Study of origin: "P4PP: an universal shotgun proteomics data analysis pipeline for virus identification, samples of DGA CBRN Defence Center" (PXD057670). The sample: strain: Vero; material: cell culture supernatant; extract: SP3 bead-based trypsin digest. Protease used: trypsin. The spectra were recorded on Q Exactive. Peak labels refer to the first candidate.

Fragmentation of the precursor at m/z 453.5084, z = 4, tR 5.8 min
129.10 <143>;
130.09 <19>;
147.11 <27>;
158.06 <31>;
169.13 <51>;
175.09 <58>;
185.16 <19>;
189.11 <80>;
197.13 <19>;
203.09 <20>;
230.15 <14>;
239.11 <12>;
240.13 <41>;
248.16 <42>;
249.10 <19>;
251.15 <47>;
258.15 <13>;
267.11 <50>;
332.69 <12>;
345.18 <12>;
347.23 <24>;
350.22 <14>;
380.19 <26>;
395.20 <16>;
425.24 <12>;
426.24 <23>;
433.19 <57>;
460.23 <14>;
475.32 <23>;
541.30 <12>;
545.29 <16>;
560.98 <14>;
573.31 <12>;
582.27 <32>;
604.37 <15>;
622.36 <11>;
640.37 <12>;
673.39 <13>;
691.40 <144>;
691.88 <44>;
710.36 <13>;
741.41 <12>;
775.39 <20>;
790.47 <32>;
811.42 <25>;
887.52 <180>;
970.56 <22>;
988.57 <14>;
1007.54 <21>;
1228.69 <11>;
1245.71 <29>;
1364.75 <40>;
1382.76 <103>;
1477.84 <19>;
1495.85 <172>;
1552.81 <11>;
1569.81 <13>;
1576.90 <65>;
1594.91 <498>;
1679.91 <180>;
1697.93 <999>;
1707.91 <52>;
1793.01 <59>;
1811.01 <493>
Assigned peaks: y1 +K at 147.11, y2 +T at 248.16, y3 +V at 347.23, y4 +K at 475.32, y5 +E at 604.37, y6 +S at 691.40, y7 +V at 790.47, y8 +P at 887.52, y9 +T at 988.57, y11 +EK at 1245.71, y12 +H at 1382.76, y12^2 at 691.88, y13 +L at 1495.85, y14 +V at 1594.91, y15 +C at 1697.93, y15^4 at 425.24, y1-18 at 129.10, y1-17 at 130.09, y2-18 at 230.15, y6-18 at 673.39, y9-18 at 970.56, y11-17 at 1228.69, y12-18 at 1364.75, y13-18 at 1477.84, y14-18 at 1576.90, y15-18 at 1679.91, a2 at 189.11, p at 1811.01, int(PV-28) at 169.13, int(CV-28) at 175.09, int(PV) at 197.13, int(CV) at 203.09, int(HE-28) at 239.11, int(EK-18) at 240.13, int(HE-18) at 249.10, int(LH) at 251.15, int(EK) at 258.15, int(HE) at 267.11, int(SEK) at 345.18, int(VLH) at 350.22, int(LHE) at 380.19, int(HEK) at 395.20, int(PVSEK) at 541.30, int(PVSEKV) at 640.37
Candidate peptides:
1. LCVLHEKTPVSEKVTK	0.99
Mods: none
Monoisotopic mass: 1810.0023 Da
Precursor error: +1.2 ppm
Intensity explained: 89%